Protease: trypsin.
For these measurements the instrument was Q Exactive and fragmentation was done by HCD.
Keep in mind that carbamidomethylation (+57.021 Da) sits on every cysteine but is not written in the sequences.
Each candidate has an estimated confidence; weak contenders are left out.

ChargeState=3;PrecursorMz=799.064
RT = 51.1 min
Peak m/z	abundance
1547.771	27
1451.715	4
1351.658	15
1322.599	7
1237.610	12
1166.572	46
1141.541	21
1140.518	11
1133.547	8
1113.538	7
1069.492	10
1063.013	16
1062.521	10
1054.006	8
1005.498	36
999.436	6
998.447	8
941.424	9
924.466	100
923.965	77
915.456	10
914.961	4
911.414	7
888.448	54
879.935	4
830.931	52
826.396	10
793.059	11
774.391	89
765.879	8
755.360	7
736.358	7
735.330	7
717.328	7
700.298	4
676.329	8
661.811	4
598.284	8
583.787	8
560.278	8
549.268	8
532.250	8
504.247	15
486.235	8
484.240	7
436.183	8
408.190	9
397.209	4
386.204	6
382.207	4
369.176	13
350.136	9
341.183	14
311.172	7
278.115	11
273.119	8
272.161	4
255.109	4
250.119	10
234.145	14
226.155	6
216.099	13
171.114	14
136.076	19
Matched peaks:
immonium Y 136.076
b2 171.114
internal TN 216.099
internal PK 226.155
y2 234.145
internal NY-28 250.119
internal GTN-18 255.109
b3 272.161
internal GTN 273.119
internal NY 278.115
internal PVN 311.172
internal PKN[+0.9840] 341.183
internal YAD 350.136
b4-17 369.176
internal PVNA 382.207
b4 386.204
y3 397.209
internal GTNY 436.183
y4 484.240
b5 549.268
y10^2+ 583.787
y5 598.284
y12^2+ 676.329
b7-18 717.328
b7 735.330
y14-17^2+ 765.879
y14^2+ 774.391
precursor-18^3+ 793.059
y7 826.396
y15^2+ 830.931
y16-17^2+ 879.935
y16^2+ 888.448
y17-18^2+ 914.961
y17-17^2+ 915.456
y17^2+ 923.965
y17^2+ 13C 924.466
y8 941.424
y18^2+ 1005.498
y19-17^2+ 1054.006
y19^2+ 1062.521
y10 1166.572
y11 1237.610
y12 1351.658
y14 1547.771
Ranking: {"IGTNYADLPVNAPKN[+0.9840]EVNSYSK": "secure"}
Mods: deamidation on N15
Elemental formula: C105H163N27O37
Monoisotopic mass: 2394.1703 Da
Matched intensity: 82%
Cleavages seen: 16 of 21
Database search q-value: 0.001
Order not shown by the fragments: I1-G2, P9-V10, P13-K14, E16-V17, S21-K22